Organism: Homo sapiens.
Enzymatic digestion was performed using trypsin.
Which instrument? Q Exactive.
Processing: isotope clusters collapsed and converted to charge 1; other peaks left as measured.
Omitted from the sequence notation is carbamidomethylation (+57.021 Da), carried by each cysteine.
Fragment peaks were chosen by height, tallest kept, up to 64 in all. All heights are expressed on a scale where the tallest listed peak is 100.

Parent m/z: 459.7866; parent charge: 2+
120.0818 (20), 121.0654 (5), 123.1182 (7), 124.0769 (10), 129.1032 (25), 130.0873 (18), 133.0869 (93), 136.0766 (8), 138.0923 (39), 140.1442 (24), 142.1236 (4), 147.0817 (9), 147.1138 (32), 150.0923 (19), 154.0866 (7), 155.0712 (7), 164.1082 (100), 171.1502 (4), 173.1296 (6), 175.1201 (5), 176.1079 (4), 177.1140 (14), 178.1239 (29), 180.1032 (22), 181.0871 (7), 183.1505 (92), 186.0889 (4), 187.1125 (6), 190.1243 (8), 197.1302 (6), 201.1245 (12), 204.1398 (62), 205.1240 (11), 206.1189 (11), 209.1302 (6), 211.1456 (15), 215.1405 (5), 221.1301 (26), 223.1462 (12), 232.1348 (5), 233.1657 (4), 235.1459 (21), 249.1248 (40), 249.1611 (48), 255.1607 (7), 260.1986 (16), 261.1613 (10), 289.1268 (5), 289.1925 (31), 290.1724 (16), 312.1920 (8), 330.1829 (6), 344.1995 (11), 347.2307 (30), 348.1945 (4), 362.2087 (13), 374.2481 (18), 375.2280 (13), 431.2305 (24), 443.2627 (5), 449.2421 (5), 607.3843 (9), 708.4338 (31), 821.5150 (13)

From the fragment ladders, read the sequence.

With m/z 459.7866 and charge 2+, the precursor has a neutral mass of 917.559 Da.

y ladder from the C-terminus, baseline water + proton = 19.018:
y1 147.1138: +128.0960 = K
y2 260.1986: +113.0848 = L/I
y3 347.2307: +87.0321 = S
y5 607.3843: +260.1536 = possibly F + L/I
y6 708.4338: +101.0495 = T
y7 821.5150: +113.0812 = L/I
Gap between the last y ion and the whole peptide (MH+): 97.05 = P

The b-ion series, read from the N-terminus, with a start of 1.007 (one proton):
b2 211.1456: +210.1383 = possibly L/I + P
b3 312.1920: +101.0464 = T

Reading, N- to C-terminus: PLT{260.1536}SLK (unresolved stretches are given as masses). Mass does not tell L from I, so L stands for either.

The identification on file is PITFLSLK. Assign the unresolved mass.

FL weighs 260.152, for the gap of 260.1536.
Calculated mass 917.559 Da; observed 917.559 Da.

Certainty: confident, 99%
Fragment assignments: imm(F) (120.0818), y1-18 (129.1032), y1-17 (130.0873), y1 (147.1138), a2 (183.1505), b2 (211.1456), y2 (260.1986), b3 (312.1920), internal-FLS-18 (330.1829), internal-ITF-18 (344.1995), y3 (347.2307), internal-FLS (348.1945), internal-ITF (362.2087), internal-TFLS (449.2421), y5 (607.3843), y6 (708.4338), y7 (821.5150)